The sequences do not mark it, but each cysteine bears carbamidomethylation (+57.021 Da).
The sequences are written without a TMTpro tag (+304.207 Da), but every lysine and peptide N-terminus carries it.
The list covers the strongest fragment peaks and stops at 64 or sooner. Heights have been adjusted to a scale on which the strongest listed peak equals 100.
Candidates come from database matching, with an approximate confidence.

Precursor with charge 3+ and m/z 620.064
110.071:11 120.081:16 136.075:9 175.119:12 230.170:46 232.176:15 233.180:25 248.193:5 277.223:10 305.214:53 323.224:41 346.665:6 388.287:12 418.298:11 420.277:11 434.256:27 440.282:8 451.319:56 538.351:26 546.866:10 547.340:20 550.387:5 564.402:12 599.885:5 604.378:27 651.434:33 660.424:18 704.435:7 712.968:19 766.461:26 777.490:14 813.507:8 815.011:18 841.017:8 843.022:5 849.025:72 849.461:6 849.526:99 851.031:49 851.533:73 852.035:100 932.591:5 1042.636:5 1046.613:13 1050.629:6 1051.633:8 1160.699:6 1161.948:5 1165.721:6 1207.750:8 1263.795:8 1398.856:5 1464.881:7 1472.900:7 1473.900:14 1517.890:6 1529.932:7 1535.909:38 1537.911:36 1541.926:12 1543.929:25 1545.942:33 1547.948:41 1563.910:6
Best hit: ELLKDLSK
ID confidence: very high, 99%
Chemical formula: C66[13C]21H151N13[15N]6O23
Intensity explained: 25%
From protein: Apolipoprotein B-100 (APOB, P04114)
Organism: Homo sapiens
Precursor neutral mass: 1857.170 Da
Order taken from the database: none
Marked peaks: y1 = 451.319; y2 = 538.351; y3 = 651.434; y4 = 766.461; y5(2+) = 599.885; y7(2+) = 712.968; b1 = 434.256; b2 = 547.340; b3 = 660.424; b4(2+) = 546.866; b5 = 1207.750; b5(2+) = 604.378; b7(2+) = 704.435; whole tag = 305.214

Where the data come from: The analysed material came from Homo sapiens. Enzymatic digestion was performed using trypsin. Which instrument and fragmentation? Orbitrap Exploris 480 and HCD.